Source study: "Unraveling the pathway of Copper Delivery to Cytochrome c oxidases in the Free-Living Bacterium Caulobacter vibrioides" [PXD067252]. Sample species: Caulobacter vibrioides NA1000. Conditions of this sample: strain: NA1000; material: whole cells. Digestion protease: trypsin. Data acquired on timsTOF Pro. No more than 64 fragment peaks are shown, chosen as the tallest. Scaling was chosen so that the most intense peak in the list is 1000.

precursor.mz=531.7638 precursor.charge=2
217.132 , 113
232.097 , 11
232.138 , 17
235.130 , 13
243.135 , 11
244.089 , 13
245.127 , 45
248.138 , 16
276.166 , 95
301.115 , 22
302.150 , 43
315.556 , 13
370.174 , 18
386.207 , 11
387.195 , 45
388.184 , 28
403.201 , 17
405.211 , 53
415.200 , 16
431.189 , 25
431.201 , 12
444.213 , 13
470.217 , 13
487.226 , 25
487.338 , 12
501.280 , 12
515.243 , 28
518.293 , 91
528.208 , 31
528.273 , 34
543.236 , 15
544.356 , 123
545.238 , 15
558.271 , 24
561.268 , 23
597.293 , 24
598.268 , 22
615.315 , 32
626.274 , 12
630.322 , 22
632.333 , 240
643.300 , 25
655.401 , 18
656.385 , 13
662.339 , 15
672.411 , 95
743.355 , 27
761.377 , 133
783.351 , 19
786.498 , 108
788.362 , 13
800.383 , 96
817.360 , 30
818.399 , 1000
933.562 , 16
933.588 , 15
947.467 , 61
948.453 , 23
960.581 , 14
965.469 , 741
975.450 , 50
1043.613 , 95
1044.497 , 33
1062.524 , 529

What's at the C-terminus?
It is arginine (R).

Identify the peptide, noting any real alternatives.
PFGENLETR 99%

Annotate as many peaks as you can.
217.13 = a2; 243.14 = internal LE; 245.13 = b2; 276.17 = y2; 301.12 = internal GEN; 302.15 = b3; 387.20 = y3-H2O; 388.18 = y3-NH3; 403.20 = a4; 405.21 = y3; 431.19 = b4; 518.29 = y4; 528.21 = b5-NH3; 545.24 = b5; 615.32 = y5-NH3; 632.33 = y5; 761.38 = y6; 800.38 = y7-H2O; 818.40 = y7; 947.47 = y8-H2O; 965.47 = y8; 1062.52 = prec

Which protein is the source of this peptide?
Glucokinase (CCNA_02549, A0A0H3CAT2), residues 88 to 96.

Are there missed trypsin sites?
None were missed.